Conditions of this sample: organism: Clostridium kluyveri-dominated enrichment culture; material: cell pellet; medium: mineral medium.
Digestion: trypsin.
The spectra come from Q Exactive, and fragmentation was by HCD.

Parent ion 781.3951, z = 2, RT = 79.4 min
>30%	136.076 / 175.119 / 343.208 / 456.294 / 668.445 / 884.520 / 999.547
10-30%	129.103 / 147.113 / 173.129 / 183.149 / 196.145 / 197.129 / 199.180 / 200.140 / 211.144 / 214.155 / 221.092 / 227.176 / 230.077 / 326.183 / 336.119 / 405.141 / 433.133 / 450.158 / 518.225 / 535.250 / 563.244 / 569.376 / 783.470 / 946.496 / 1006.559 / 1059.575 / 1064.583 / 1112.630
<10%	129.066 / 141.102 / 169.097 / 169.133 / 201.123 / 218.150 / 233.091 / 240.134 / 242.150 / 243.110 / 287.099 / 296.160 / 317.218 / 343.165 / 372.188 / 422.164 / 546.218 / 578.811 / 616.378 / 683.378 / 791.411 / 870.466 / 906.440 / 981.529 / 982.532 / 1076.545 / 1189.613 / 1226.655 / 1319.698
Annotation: {"y1": 175.119, "y3": 343.208, "y4": 456.294, "y5": 569.376, "y6": 668.445, "y7": 783.470, "y8": 884.520, "y9": 999.547, "y10": 1112.630, "b2": 221.092, "b3": 336.119, "b4": 450.158, "b5": 563.244, "y3-NH3": 326.183, "y9-H2O": 981.529, "b4-NH3": 433.133, "b5-NH3": 546.218, "a4": 422.164, "a5": 535.250, "PA-CO internal": 141.102, "PA internal": 169.097, "IP-CO internal": 183.149, "II-CO internal": 199.180, "IP internal": 211.144, "II internal": 227.176, "DN internal": 230.077, "GDN internal": 287.099, "imm Y": 136.076}
Candidate: YGDNIDTDVIIPAR
Est. probability: 99%
Molecular formula: C68H108N18O24 | Precursor error: -1.8 ppm | Share of listed intensity explained: 65% | Bond coverage: 11 of 13 | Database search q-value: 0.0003